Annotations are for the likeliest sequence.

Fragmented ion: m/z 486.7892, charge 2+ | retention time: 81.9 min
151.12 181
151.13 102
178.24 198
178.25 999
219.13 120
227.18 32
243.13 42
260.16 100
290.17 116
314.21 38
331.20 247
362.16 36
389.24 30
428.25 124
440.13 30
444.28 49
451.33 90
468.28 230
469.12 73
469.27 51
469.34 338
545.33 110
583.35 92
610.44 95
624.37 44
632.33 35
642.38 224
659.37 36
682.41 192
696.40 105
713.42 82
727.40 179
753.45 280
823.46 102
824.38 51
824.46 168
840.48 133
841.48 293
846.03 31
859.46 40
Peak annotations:
260.16 y2 +QI
331.20 y3 +A
444.28 y4 +L
545.33 y5 +T
659.37 y6 +N
314.21 b3 +SLL
428.25 b4 +N
642.38 b6 +TL
713.42 b7 +A
841.48 b8 +Q
243.13 y2-NH3
624.37 b6-H2O
696.40 b7-NH3
823.46 b8-H2O
824.46 b8-NH3
Peptide call: SLLNTLAQI (prob. 99%)
Modified residues: none
Elemental formula: C43H77N11O14
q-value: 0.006
Protein match: RNA polymerase II-associated protein 1 (RPAP1, Q9BWH6)
Location: 899-907
Neutral mass: 971.564 Da
Stretches of unproven order: S1-L3
Probable second peptide in the scan: LLIENVASL/2 at m/z 486.29, with y2 219.13, b2 227.18, y3 290.17, y4 389.24, b5 583.35, y6 632.33, b6 682.41, b7 753.45, b8 840.48

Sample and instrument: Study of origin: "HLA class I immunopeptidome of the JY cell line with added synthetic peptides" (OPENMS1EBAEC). In terms of species, the sample is from Homo sapiens. Experimental condition: strain: JY cell line. Take into account that no protease digestion was applied to these peptides. Fragmentation technique: CID.